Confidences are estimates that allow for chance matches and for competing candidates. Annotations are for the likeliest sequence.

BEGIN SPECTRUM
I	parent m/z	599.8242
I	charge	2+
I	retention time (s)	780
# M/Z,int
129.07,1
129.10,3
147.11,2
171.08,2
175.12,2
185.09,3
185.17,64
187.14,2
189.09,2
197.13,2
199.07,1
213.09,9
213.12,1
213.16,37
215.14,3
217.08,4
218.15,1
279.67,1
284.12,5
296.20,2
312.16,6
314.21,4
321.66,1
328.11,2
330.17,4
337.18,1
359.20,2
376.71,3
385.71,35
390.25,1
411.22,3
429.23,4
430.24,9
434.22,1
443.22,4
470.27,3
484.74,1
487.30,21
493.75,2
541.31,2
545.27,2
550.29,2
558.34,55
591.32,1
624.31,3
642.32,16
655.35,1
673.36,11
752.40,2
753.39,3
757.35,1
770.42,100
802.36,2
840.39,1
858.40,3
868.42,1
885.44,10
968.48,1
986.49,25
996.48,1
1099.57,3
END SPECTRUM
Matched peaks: 770.42 = y7 | 185.17 = a2 | 558.34 = y5 | 213.16 = b2 | 385.71 = y7²⁺ | 986.49 = y9 | 487.30 = y4 | 673.36 = y6 | 885.44 = y8 | 213.09 = DP internal | 312.16 = LTD-H2O internal | 284.12 = PDA internal | 443.22 = y8²⁺ | 330.17 = LTD internal | 314.21 = b3 | 217.08 = TD internal | 429.23 = b4 | 624.31 = PDAPSR internal | 411.22 = b4-H2O | 753.39 = y7-NH3 | 185.09 = PS internal | 215.14 = LT internal | 470.27 = y4-NH3 | 1099.57 = y10 | 129.10 = y1-H2O | 376.71 = y7-H2O²⁺ | 296.20 = b3-H2O | 550.29 = y10²⁺ | 541.31 = y5-NH3 | 752.40 = y7-H2O | 187.14 = LT-CO internal | 189.09 = TD-CO internal | 328.11 = DPD internal | 197.13 = LT-H2O internal | 493.75 = y9²⁺ | 147.11 = y1 | 337.18 = y6²⁺ | 199.07 = TD-H2O internal | 390.25 = y3 | 279.67 = y5²⁺ | 484.74 = y9-H2O²⁺ | 968.48 = y9-H2O | 868.42 = y8-NH3 | 434.22 = y8-H2O²⁺ | 655.35 = y6-H2O
Potential peptides:
1. VLTDPDAPSRK	99%
Modifications: none
Calculated mass: 1197.6354 Da
Precursor mass error: -1.3 ppm
Source protein: Phosphatidylethanolamine-binding protein 1 (PEBP1, P30086)
Taxon: Homo sapiens

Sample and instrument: The specimen is from Homo sapiens. Conditions of this sample: clinical group: histologically normal; time: adult; material: monocytes; extract: basic reversed-phase peptide fractionation; method: basic reversed-phase fractionation, LTQ Orbitrap Elite; fraction: 23. Peptides were fragmented with HCD.